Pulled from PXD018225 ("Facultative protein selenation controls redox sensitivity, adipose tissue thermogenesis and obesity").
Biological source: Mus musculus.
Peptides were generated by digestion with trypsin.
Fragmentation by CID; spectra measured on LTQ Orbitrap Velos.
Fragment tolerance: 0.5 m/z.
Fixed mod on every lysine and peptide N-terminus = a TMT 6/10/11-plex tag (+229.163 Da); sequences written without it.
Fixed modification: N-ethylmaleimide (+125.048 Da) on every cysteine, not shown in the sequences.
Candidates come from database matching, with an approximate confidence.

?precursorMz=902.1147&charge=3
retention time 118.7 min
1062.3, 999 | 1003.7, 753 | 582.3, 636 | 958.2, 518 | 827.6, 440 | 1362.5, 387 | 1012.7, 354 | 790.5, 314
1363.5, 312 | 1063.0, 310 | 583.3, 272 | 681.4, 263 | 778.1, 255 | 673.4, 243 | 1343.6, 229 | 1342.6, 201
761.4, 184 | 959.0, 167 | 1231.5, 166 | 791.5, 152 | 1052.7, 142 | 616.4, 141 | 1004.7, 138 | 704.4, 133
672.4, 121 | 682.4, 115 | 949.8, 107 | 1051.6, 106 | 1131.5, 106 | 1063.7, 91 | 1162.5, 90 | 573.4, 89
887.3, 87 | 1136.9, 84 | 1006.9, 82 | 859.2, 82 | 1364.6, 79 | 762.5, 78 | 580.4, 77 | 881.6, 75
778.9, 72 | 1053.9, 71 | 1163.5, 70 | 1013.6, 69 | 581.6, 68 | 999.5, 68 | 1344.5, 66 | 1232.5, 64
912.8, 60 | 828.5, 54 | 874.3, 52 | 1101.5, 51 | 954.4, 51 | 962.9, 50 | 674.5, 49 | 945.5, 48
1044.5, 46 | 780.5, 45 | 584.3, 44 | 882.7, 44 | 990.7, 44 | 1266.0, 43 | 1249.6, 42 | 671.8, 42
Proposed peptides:
#1 EDGSFSFYSLPSGGYTVVPFYR (confidence 90%)
Mods: only the fixed ones; Chemical formula: C125[13C]4H179N26[15N]O37; Calculated monoisotopic mass: 2703.3060 Da; Mass error: +6.0 ppm; Intensity explained: 49%; Backbone bonds with an ion: 10 of 21; Protein match: BOS complex subunit NOMO1 (Nomo1, Q6GQT9); Residues: 267-288; Order taken from the database: E1-F7, P11-G13, P19-R22
Fragment matches:
* 582.3 = y4
* 681.4 = y5
* 780.5 = y6
* 881.6 = y7
* 1044.5 = y8
* 1101.5 = y9
* 1342.6 = y12
* 671.8 = y12 2+
* 999.5 = b7
* 1162.5 = b8
* 1249.6 = b9
* 1362.5 = b10
* 962.9 = b16 2+
* 1012.7 = b17 2+
* 1062.3 = b18 2+
* 1231.5 = b9-H2O
* 1003.7 = b17-H2O 2+
* 583.3 = y4 isotope
* 682.4 = y5 isotope
* 882.7 = y7 isotope
* 1163.5 = b8 isotope
* 1232.5 = b9-H2O isotope
* 1363.5 = b10 isotope